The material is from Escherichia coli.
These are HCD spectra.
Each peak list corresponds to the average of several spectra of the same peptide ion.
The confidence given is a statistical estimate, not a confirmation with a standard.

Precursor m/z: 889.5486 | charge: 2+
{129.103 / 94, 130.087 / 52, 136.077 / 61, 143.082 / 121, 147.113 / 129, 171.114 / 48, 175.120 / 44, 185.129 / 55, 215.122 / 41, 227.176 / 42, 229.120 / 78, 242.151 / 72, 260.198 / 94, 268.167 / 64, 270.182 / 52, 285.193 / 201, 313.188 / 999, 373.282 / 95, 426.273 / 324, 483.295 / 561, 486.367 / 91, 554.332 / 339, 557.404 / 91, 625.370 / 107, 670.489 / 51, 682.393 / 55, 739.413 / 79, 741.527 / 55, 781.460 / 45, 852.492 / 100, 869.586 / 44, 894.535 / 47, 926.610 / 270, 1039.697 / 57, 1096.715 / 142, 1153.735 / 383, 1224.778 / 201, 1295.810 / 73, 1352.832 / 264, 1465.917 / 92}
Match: (carb)-VAVLGAAGGIGQALALLLK [99%]
Elemental formula: C81H144N22O22 | Theoretical neutral mass: 1777.0826 Da | Share of listed intensity explained: 93% | Bond coverage: 17 of 18
Ion assignments:
{129.103 / 94 = y1-H2O, 130.087 / 52 = y1-NH3, 136.077 / 61 = unknown, 143.082 / 121 = b1, 147.113 / 129 = y1, 171.114 / 48 = internal-AV, 175.120 / 44 = unknown, 185.129 / 55 = internal-AL, 215.122 / 41 = unknown, 227.176 / 42 = internal-LL, 229.120 / 78 = unknown, 242.151 / 72 = internal-LGA, 260.198 / 94 = y2, 268.167 / 64 = unknown, 270.182 / 52 = internal-VLG, 285.193 / 201 = a3, 313.188 / 999 = b3, 373.282 / 95 = y3, 426.273 / 324 = b4, 483.295 / 561 = b5, 486.367 / 91 = y4, 554.332 / 339 = b6, 557.404 / 91 = y5, 625.370 / 107 = b7, 670.489 / 51 = y6, 682.393 / 55 = b8, 739.413 / 79 = b9, 741.527 / 55 = y7, 781.460 / 45 = unknown, 852.492 / 100 = b10, 869.586 / 44 = y8, 894.535 / 47 = unknown, 926.610 / 270 = y9, 1039.697 / 57 = y10, 1096.715 / 142 = y11, 1153.735 / 383 = y12, 1224.778 / 201 = y13, 1295.810 / 73 = y14, 1352.832 / 264 = y15, 1465.917 / 92 = y16}